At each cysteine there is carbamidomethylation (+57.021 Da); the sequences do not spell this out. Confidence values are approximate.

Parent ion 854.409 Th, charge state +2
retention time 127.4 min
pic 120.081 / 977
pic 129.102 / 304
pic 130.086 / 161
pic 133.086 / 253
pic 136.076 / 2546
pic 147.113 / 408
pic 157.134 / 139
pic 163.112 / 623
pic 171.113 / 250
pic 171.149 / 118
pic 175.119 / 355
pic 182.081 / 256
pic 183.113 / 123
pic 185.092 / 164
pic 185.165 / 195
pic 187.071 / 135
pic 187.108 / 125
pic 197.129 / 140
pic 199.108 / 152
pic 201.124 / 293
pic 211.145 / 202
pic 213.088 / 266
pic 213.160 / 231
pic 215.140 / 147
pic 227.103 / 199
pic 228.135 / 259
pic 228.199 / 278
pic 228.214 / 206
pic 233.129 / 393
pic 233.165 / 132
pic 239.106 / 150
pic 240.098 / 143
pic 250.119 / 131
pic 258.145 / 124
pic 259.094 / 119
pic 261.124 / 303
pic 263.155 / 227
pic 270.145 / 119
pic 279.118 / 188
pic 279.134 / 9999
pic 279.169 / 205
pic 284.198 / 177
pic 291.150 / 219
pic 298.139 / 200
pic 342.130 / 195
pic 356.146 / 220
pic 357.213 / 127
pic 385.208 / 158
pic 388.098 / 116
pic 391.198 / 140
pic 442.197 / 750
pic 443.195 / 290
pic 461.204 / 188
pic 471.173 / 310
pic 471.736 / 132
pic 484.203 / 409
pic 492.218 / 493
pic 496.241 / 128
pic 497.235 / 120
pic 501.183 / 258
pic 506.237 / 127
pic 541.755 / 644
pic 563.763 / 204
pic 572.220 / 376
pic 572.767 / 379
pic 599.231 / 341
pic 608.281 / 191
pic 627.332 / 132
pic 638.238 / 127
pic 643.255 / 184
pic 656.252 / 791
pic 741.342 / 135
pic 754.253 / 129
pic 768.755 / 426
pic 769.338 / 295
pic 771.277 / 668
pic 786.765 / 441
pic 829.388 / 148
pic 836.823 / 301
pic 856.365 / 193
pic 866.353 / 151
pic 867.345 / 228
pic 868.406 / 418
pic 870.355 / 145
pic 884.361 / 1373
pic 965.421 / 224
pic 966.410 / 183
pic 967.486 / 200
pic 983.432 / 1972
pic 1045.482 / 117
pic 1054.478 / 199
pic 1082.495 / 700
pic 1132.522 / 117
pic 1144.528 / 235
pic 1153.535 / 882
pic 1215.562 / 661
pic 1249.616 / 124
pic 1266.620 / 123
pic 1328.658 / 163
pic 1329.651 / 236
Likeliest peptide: DPEEQGDIVVALYPY - 99%
Formula: C78H114N16O27; Matched intensity: 61%; Backbone bonds with an ion: 13 of 14; From protein: Tyrosine-protein kinase Lyn (LYN, P07948); Organism: Homo sapiens; Neutral mass: 1706.803 Da; Termini: one end was not made by the enzyme; Stretches of unproven order: D1-P2
What each peak is: 182.08 y1+, 279.13 y2+, 442.20 y3+, 213.09 b2+, 342.13 b3+, 471.17 b4+, 599.23 b5+, 656.25 b6+, 771.28 b7+, 884.36 b8+, 983.43 b9+, 1082.50 b10+, 1153.54 b11+, 1266.62 b12+, 261.12 y2-H2O+, 638.24 b6-H2O+, 754.25 b7-NH3+, 866.35 b8-H2O+, 867.35 b8-NH3+, 965.42 b9-H2O+, 966.41 b9-NH3+, 185.09 a2+, 856.37 a8+, 171.11 int. VA, 185.17 int. IV-CO, 199.11 int. PE-CO, 213.16 int. IV, 227.10 int. PE, 259.09 int. EE, 284.20 int. VAL, 356.15 int. PEE, 385.21 int. GDIV, 484.20 int. PEEQ, 136.08 imm Y

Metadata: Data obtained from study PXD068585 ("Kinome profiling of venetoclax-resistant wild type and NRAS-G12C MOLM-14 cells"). The sample was obtained from Homo sapiens. Conditions of this sample: strain: MOLM-14; material: cells; genotype: NRAS G12C; extract: multiplexed kinase inhibitor bead enrichment. Digested with trypsin. Spectra from Q Exactive HF, fragmentation method HCD.